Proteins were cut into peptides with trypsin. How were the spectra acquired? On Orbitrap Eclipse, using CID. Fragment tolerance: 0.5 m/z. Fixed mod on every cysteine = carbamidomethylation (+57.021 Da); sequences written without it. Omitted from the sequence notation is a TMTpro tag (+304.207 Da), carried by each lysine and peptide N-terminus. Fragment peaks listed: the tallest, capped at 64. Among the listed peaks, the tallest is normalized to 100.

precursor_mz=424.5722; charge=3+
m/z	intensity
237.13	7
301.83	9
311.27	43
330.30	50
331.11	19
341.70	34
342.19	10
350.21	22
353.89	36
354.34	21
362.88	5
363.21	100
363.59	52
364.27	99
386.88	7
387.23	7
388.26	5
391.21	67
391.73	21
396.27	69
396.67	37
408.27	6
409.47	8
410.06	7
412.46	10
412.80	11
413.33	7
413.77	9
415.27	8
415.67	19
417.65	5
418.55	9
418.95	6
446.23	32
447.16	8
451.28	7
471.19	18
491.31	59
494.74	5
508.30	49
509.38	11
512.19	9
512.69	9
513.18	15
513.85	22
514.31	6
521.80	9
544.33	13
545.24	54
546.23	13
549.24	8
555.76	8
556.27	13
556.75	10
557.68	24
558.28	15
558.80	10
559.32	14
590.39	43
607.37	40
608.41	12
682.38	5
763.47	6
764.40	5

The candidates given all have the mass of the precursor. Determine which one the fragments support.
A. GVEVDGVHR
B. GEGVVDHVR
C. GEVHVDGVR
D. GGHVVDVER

It is C, GEVHVDGVR. Matches among the b and y ions: 4 for A, 4 for B, 12 for C and 3 for D.

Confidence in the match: 0.99
Peak labels: 341.70 (y6++) | 391.21 (y7++) | 418.55 (parent-H2O+++) | 446.23 (y4) | 447.16 (y4 isotope) | 471.19 (b6++) | 491.31 (b2) | 545.24 (y5) | 546.23 (y5 isotope) | 549.24 (b8++) | 590.39 (b3) | 682.38 (y6)